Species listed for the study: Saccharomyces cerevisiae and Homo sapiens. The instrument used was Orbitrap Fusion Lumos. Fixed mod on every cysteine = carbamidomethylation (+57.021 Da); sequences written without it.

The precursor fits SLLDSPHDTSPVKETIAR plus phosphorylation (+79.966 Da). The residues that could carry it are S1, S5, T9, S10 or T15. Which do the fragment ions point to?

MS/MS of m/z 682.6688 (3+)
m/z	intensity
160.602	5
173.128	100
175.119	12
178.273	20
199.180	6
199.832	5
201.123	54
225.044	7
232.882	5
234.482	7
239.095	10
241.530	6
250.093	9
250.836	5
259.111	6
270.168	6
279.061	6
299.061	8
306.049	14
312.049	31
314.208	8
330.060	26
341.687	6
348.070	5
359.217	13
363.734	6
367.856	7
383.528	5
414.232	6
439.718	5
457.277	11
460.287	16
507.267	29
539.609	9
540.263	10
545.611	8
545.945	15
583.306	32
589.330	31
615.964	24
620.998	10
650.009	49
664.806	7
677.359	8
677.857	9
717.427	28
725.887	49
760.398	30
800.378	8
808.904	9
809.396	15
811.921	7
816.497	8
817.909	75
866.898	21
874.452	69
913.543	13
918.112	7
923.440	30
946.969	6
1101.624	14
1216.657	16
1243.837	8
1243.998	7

SLLDS(ph)PHDTSPVKETIAR, modified at S5. Fits S5, not S1: b2 at 201.123, y15^2+ at 866.898 and y16^2+ at 923.440. For y13^2+ at 725.887, y10 at 1101.624 and y11 at 1216.657, S5 gives a match and placement on T9 gives none. S5 accounts for y13^2+ at 725.887, y10 at 1101.624 and y11 at 1216.657, which S10 cannot do.

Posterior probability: 99%
Annotated peaks: 173.13: a2 | 817.91: y15-98^2+ | 874.45: y16-98^2+ | 201.12: b2 | 725.89: y13^2+ | 650.01: prec-98^3+ | 589.33: y5 | 760.40: y14-98^2+ | 923.44: y16^2+ | 717.43: y6 | 615.96: y16^3+ | 866.90: y15^2+ | 460.29: y4 | 1216.66: y11 | 1101.62: y10 | 913.54: y8 | 359.22: y6^2+ | 175.12: y1 | 457.28: y8^2+ | 677.86: y12^2+ M+1 | 314.21: b3 | 816.50: y7 | 800.38: y14-18^2+ | 677.36: y12^2+